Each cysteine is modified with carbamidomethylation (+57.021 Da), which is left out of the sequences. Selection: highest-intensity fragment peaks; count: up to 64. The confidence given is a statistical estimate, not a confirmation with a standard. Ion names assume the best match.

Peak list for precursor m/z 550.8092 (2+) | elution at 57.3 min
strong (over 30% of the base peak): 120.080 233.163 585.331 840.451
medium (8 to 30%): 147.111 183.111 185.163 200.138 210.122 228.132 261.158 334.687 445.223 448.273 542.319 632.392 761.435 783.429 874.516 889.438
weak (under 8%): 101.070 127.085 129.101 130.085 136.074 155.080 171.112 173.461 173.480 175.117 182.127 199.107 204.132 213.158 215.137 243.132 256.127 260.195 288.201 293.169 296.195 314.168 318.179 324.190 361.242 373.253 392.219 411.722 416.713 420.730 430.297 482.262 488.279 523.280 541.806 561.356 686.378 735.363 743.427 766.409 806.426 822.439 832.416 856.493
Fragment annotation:
- 175.117: y(1)
- 373.253: y(3)
- 488.279: y(4)
- 585.331: y(5)
- 293.169: y(5)^2
- 686.378: y(6)
- 783.429: y(7)
- 392.219: y(7)^2
- 840.451: y(8)
- 420.730: y(8)^2
- 261.158: b(2)
- 318.179: b(3)
- 334.687: y(6)-18^2
- 766.409: y(7)-17
- 822.439: y(8)-18
- 411.722: y(8)-18^2
- 233.163: a(2)
- 127.085: int. GP-28
- 155.080: int. GP
- 171.112: int. IG
- 199.107: int. PT
- 256.127: int. GPT
- 314.168: int. DVV
- 120.080: Imm-F
Sequence: FIGPTPDVVR (prob. 99%)
Mods: none
Molecular formula: C51H81N13O14
Error: +1.1 ppm
Bonds covered: 7 of 9
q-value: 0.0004
Order not shown by the fragments: F1-I2
Another precursor seems to contribute: QVIEAISTLK, charge 2, m/z 551.33; its peaks: y(1) 147.111, b(2) 228.132, y(2) 260.195, y(3) 361.242, y(4) 448.273, y(5) 561.356, y(6) 632.392, y(7) 761.435, y(8) 874.516

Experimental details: Organism: Labeo rohita. Sample details: material: intestine tissue; treatment: vehicle (PBS injection); time: 48 hours post infection. Enzyme used for proteolysis: trypsin. Instrument used: Orbitrap Fusion. Fragmentation used: HCD.